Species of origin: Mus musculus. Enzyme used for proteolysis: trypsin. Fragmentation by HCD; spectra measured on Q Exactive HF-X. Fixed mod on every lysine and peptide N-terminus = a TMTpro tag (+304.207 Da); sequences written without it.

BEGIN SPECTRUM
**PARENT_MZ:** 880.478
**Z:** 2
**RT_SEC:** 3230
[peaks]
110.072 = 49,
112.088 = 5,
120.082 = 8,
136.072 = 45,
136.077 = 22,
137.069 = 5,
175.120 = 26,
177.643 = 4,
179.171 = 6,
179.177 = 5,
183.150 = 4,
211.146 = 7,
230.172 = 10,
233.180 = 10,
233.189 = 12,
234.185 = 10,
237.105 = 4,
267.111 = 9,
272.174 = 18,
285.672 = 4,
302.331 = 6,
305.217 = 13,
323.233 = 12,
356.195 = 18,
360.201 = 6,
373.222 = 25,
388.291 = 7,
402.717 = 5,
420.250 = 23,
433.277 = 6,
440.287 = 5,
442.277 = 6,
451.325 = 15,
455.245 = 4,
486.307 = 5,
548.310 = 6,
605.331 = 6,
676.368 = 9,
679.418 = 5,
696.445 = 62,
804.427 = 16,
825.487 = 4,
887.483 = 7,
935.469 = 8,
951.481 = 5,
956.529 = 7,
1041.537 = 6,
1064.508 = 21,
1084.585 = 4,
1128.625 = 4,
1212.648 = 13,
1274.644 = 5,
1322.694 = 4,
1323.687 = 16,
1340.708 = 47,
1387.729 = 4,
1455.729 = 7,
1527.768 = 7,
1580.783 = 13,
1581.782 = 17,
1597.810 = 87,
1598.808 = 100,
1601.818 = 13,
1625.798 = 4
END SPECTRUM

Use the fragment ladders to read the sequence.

The uncharged mass of the precursor at m/z 880.478 (2+) is 1758.941 Da.

The y series goes from the C-terminus, and its starting value is water plus a proton (19.018):
y1 175.120: +156.102 = R
y3 373.222: +198.102 = a gap (could be P + T, in either order)
y4 486.307: +113.085 = L/I
y6 696.445: +210.138 = a gap (could be L/I + P, in either order)
y7 825.487: +129.042 = E
y8 956.529: +131.042 = M
y9 1084.585: +128.056 = Q
y ion 1212.648: +128.063 = a gap (could be Q, or A + G, in either order)
y ion 1340.708: +128.060 = Q
Step from the final y ion to the whole peptide (MH+): 419.24 = D with the terminal +304.21

b series, reading in from the N-terminus, initial value a proton (1.007):
b ion 605.331: +604.324 = a gap (could be H + Y, or N + W, after taking off the terminal +304.21, in either order)
b ion 676.368: +71.037 = A
b ion 804.427: +128.059 = Q
b ion 935.469: +131.042 = M
b ion 1064.508: +129.039 = E
b ion 1274.644: +210.136 = a gap (could be L/I + P, in either order)
b ion 1387.729: +113.085 = L/I
From the last b ion to the whole peptide (MH+, less water): 354.21 = residues not identified by this step

b 605.331 plus y 1212.648 differs from the neutral mass plus two protons by 57.02 = G

Putting the steps together: DQGAQME<gap 210.136>L<gap 198.102>R. This is not a full sequence. Read L as L or I.

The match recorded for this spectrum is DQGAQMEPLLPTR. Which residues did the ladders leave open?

PL weighs 210.137, for the gap of 210.136.
PT weighs 198.100, for the gap of 198.102.
Total: 1758.926 Da calculated, 1758.941 Da from the precursor.

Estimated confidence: 99%
Peak labels: y1 (175.120) | y3 (373.222) | y4 (486.307) | y6 (696.445) | y7 (825.487) | y8 (956.529) | y9 (1084.585) | y11 (1212.648) | y12 (1340.708) | b3 (605.331) | b4 (676.368) | b5 (804.427) | b6 (935.469) | b7 (1064.508) | b9 (1274.644) | b10 (1387.729) | y3-NH3 (356.195) | y6-NH3 (679.418) | y12-H2O (1322.694) | y12-NH3 (1323.687) | immonium R-NH3 (112.088) | tag ion (305.217)